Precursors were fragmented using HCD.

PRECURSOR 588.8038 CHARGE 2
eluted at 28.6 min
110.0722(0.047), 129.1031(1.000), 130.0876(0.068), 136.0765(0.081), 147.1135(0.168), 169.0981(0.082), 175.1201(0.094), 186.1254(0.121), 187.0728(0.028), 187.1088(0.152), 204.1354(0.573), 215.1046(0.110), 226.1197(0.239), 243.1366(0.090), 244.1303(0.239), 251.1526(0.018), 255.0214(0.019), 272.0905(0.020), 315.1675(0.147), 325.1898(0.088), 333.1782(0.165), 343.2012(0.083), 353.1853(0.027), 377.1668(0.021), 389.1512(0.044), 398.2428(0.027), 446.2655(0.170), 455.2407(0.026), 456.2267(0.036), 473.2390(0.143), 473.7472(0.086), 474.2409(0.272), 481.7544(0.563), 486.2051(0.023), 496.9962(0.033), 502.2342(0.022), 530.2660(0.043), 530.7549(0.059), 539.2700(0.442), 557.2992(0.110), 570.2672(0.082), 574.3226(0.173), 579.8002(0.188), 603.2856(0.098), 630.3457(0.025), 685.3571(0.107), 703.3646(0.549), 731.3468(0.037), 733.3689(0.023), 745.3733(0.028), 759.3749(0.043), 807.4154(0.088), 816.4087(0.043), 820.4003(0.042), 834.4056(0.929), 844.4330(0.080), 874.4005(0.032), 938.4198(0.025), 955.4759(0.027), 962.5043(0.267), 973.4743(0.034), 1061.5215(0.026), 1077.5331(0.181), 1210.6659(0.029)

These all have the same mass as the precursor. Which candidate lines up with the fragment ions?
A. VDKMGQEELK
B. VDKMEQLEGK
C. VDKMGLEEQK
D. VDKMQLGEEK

Choose B, VDKMEQLEGK. How many b and y ions does each candidate match? 10 for A, 18 for B, 10 for C and 10 for D.

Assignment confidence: 99%
What each peak is: 129.1031 = y1-H2O; 130.0876 = y1-NH3; 147.1135 = y1; 186.1254 = y2-H2O; 187.0728 = internal EG; 187.1088 = a2; 204.1354 = y2; 215.1046 = b2; 243.1366 = internal LE; 244.1303 = internal DK; 315.1675 = y3-H2O; 325.1898 = b3-H2O; 333.1782 = y3; 343.2012 = b3; 389.1512 = internal MEQ; 446.2655 = y4; 456.2267 = b4-H2O; 473.2390 = y8-NH3^2; 474.2409 = b4; 481.7544 = y8^2; 502.2342 = internal MEQL; 530.2660 = y9-H2O^2; 530.7549 = y9-NH3^2; 539.2700 = y9^2; 557.2992 = y5-NH3; 574.3226 = y5; 579.8002 = parent-H2O^2; 603.2856 = b5; 685.3571 = y6-H2O; 703.3646 = y6; 731.3468 = b6; 816.4087 = y7-H2O; 834.4056 = y7; 844.4330 = b7; 955.4759 = b8-H2O; 962.5043 = y8; 973.4743 = b8; 1077.5331 = y9